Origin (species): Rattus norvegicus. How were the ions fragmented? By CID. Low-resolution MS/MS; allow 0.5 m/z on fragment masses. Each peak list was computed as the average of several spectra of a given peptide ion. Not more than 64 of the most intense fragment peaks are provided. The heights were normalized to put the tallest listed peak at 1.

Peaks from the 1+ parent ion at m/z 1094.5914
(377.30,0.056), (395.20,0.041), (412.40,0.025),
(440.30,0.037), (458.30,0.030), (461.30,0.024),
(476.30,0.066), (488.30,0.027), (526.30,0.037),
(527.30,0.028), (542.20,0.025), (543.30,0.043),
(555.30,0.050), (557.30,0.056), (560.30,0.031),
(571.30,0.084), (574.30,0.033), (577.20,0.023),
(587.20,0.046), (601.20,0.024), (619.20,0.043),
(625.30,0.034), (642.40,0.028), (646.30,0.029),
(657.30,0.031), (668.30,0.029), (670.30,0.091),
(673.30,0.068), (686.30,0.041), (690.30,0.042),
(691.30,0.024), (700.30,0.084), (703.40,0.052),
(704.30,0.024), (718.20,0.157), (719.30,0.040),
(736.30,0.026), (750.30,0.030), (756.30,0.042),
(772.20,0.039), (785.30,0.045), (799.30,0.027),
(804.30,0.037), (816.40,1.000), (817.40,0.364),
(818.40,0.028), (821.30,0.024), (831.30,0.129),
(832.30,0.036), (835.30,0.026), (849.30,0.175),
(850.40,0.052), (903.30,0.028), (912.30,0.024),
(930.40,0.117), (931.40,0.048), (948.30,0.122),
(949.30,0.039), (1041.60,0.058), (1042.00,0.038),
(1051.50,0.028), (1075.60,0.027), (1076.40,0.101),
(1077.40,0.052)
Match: YDLGGLVMVK, 0.99
Modified residues: none | Elemental formula: C50H83N11O14S | Theoretical neutral mass: 1093.5842 Da | Bonds covered: 4 of 9 | Protein match: Nicotinate-nucleotide pyrophosphorylase [carboxylating] (Qprt, Q5I0M2) | Protein positions: 162-171 | Taxon: Rattus norvegicus
Interpreted peaks:
(377.30,0.056) <?>, (395.20,0.041) <?>, (412.40,0.025) <?>,
(440.30,0.037) <?>, (458.30,0.030) <?>, (461.30,0.024) <?>,
(476.30,0.066) <?>, (488.30,0.027) <?>, (526.30,0.037) <?>,
(527.30,0.028) <?>, (542.20,0.025) <?>, (543.30,0.043) <?>,
(555.30,0.050) <?>, (557.30,0.056) <?>, (560.30,0.031) <?>,
(571.30,0.084) <?>, (574.30,0.033) <?>, (577.20,0.023) <?>,
(587.20,0.046) <?>, (601.20,0.024) <?>, (619.20,0.043) <?>,
(625.30,0.034) <?>, (642.40,0.028) <?>, (646.30,0.029) <?>,
(657.30,0.031) <?>, (668.30,0.029) <?>, (670.30,0.091) <?>,
(673.30,0.068) <?>, (686.30,0.041) <?>, (690.30,0.042) <?>,
(691.30,0.024) <?>, (700.30,0.084) <b7-H2O>, (703.40,0.052) <?>,
(704.30,0.024) <?>, (718.20,0.157) <b7>, (719.30,0.040) <b7 13C>,
(736.30,0.026) <?>, (750.30,0.030) <?>, (756.30,0.042) <?>,
(772.20,0.039) <?>, (785.30,0.045) <?>, (799.30,0.027) <?>,
(804.30,0.037) <?>, (816.40,1.000) <y8>, (817.40,0.364) <y8 13C>,
(818.40,0.028) <?>, (821.30,0.024) <?>, (831.30,0.129) <b8-H2O>,
(832.30,0.036) <b8-H2O 13C>, (835.30,0.026) <?>, (849.30,0.175) <b8>,
(850.40,0.052) <b8 13C>, (903.30,0.028) <?>, (912.30,0.024) <?>,
(930.40,0.117) <b9-H2O>, (931.40,0.048) <b9-H2O 13C>, (948.30,0.122) <b9>,
(949.30,0.039) <b9 13C>, (1041.60,0.058) <?>, (1042.00,0.038) <?>,
(1051.50,0.028) <?>, (1075.60,0.027) <?>, (1076.40,0.101) <parent-H2O>,
(1077.40,0.052) <?>